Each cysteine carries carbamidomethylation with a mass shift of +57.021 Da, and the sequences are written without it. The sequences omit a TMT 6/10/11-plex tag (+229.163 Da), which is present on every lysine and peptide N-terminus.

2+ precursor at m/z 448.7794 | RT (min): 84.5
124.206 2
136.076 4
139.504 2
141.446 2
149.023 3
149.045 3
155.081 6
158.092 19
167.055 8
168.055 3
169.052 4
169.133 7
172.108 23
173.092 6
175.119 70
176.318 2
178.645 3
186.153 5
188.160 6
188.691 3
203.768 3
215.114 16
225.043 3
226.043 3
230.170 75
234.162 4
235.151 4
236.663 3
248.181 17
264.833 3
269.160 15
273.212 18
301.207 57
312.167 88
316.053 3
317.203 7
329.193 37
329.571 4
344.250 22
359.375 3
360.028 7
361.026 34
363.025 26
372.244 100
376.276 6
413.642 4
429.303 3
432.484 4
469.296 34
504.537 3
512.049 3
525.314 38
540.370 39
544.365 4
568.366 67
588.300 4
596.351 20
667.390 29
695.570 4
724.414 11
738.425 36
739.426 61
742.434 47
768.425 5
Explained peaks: 155.081 int PG, 158.092 y1-17, 175.119 y1, 215.114 y2-17, 230.170 tag ion, 273.212 a1, 301.207 b1, 312.167 y3-17, 329.193 y3, 344.250 a2, 372.244 b2, 469.296 b3, 525.314 y5, 540.370 a4, 568.366 b4, 596.351 y6
Candidate peptides: {"AAPVPGR": 0.90}
Formula: C37[13C]4H70N11[15N]O10
Mass error: +0.0 ppm
Intensity explained: 61%
Bonds covered: 5 of 6
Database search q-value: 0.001
Protein: Bcl-2-related ovarian killer protein (BOK, Q9UMX3)
Measured neutral mass: 895.544 Da

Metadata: The analysed material came from Homo sapiens. Conditions of this sample: material: lung tissue; clinical group: never-smoker lung adenocarcinoma without EGFR or ALK alteration; extract: tryptic peptides, high-pH reversed-phase fraction, global proteome; fraction: 11. Digested with trypsin. Setup: Q Exactive, HCD.